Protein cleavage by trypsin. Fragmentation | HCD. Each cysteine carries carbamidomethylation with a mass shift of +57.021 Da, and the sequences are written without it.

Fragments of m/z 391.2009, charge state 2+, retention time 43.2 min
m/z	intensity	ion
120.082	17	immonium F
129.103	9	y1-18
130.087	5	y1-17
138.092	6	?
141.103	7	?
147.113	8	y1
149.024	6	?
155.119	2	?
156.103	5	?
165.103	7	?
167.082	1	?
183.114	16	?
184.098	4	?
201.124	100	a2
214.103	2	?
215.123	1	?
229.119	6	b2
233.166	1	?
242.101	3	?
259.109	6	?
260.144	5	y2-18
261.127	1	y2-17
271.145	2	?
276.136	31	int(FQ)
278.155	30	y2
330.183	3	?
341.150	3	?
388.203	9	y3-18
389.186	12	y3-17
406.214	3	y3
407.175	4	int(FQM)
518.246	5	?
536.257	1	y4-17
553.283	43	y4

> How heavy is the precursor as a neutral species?
The value is 780.387 Da, the product of (m/z − 1.00728) and 2.

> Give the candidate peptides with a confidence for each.
DLFQMK
Conf.: 95%
Not ruled out: none close

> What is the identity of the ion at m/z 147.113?
You are looking at y1 at m/z 147.113, which corresponds to the last residue (K), charge 1+.